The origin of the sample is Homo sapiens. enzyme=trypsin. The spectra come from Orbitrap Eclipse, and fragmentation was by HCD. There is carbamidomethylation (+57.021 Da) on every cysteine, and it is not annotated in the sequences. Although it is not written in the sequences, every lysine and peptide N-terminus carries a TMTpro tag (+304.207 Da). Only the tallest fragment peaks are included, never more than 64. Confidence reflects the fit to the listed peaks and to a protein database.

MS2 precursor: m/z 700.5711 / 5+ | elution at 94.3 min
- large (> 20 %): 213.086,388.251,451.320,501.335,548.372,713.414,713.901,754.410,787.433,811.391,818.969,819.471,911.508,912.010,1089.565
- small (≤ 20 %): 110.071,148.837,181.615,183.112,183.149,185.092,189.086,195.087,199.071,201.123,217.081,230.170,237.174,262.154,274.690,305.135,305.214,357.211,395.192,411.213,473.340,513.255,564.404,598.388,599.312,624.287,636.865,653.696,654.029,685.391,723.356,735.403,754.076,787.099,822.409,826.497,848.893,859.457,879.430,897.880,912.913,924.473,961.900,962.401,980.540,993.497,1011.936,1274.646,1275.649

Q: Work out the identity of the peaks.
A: 110.071 = Imm-H; 183.112 = internal-LS-H2O; 185.092 = internal-PD-CO; 189.086 = internal-SE-CO; 195.087 = internal-HG; 199.071 = internal-SE-H2O; 201.123 = internal-LS; 213.086 = internal-PD; 217.081 = internal-SE; 274.690 = y2(2+); 305.214 = intact tag; 451.320 = y1; 501.335 = b2-H3PO4; 548.372 = y2; 598.388 = b3-H3PO4; 599.312 = b2; 636.865 = y9(2+); 653.696 = y16(3+); 654.029 = y16(3+) M+1; 685.391 = y10(2+); 713.414 = b4-H3PO4; 713.901 = y11(2+); 754.076 = y19(3+); 754.410 = y19(3+) M+1; 787.099 = y20(3+); 811.391 = b4; 818.969 = y13(2+); 819.471 = y13(2+) M+1; 826.497 = b5-H3PO4; 911.508 = y15(2+); 912.010 = y15(2+) M+1; 924.473 = b5; 993.497 = b6-H2O

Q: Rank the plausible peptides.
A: T(ph)LPDLSEVGPFHGQPLGPGLRPGEDPK - 99%

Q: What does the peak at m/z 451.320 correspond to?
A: The signal at m/z 451.320 is annotated y1: the last residue (K), charge 1+.

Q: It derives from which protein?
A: Serine/threonine-protein kinase ULK1 (ULK1, O75385), residues 660 to 686.

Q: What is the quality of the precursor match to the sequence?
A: The computed m/z is 700.5714; the error is therefore -0.4 ppm.